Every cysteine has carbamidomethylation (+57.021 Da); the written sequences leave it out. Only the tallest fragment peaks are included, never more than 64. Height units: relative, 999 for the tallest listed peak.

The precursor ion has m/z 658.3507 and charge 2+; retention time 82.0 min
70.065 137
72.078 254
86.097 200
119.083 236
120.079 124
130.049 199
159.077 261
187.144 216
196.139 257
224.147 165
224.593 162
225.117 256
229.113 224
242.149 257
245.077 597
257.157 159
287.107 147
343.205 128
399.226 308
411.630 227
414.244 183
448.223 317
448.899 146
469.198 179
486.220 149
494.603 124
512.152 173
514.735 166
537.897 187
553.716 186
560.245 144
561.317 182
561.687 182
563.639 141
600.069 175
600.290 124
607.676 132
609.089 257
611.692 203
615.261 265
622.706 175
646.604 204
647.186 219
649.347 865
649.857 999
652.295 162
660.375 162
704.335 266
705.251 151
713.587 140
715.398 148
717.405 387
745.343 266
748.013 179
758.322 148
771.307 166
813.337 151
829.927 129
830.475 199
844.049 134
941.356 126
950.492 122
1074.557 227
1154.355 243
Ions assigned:
72.078 → Imm-V
86.097 → Imm-L/I
242.149 → b(2)
399.226 → int ELGV
448.223 → y(3)
469.198 → b(4)-NH3
486.220 → b(4)
561.317 → y(4)
649.347 → parent-H2O^2+
660.375 → y(5)
717.405 → y(6)
830.475 → y(7)
1074.557 → y(9)
Possible sequences:
1) QLDELGVLSWR, 99%
PTMs: none
Molecular formula: C59H94N16O18
Precursor mass error: -4.8 ppm
Backbone bonds with an ion: 6 of 10
Precursor neutral mass: 1314.687 Da
Cleavage: one end was not made by the enzyme

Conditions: Organism: Morus alba. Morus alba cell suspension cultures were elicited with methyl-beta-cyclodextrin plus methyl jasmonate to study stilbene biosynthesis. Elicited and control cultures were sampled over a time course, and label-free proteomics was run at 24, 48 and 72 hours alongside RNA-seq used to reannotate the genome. Recorded for this sample: material: suspension culture cells; extract: total protein, phenol extraction, tryptic digest. The enzyme used for digestion was trypsin. The mass spectrometer used was 6550 iFunnel Q-TOF LC/MS, with CID as the fragmentation method.